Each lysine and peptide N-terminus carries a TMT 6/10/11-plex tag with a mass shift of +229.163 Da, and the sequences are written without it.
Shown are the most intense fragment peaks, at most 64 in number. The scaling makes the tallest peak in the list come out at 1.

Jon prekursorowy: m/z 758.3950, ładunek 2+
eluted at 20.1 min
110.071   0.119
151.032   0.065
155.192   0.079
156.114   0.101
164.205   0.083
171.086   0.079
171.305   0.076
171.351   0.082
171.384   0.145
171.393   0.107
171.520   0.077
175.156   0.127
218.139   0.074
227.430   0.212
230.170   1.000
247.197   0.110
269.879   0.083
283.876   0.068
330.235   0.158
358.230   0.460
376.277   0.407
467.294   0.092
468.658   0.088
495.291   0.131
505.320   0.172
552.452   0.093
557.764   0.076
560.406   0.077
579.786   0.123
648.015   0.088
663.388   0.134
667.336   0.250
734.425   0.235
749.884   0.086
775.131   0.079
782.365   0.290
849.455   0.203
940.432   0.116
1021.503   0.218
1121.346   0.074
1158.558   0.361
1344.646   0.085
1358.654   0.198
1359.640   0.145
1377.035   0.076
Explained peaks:
mz,ion
376.277,y1
505.320,y2
663.388,y4
734.425,y5
849.455,y6
1021.503,y8
1158.558,y9
579.786,y9²⁺
358.230,b1
495.291,b2
667.336,b4
782.365,b5
940.432,b7
330.235,a1
467.294,a2
749.884,precursor-NH3²⁺
110.071,immonium H
230.170,intact tag
Potential peptides:
1) QHGDDASAEK (confidence 0.99)
Modifications: only the fixed ones
Chemical formula: C57[13C]8H104N16[15N]2O23
Theoretical neutral mass: 1514.7731 Da
Intensity explained: 63%
Protein's organism: Homo sapiens
Neutral mass: 1514.775 Da

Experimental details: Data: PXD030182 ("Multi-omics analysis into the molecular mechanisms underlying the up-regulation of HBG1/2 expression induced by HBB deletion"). Sample origin: Homo sapiens. Recorded for this sample: strain: HUDEP2; material: cells; mixed conditions: wild type and HBB knockout. Enzyme: trypsin. Instrument and fragmentation method: LTQ Orbitrap, HCD.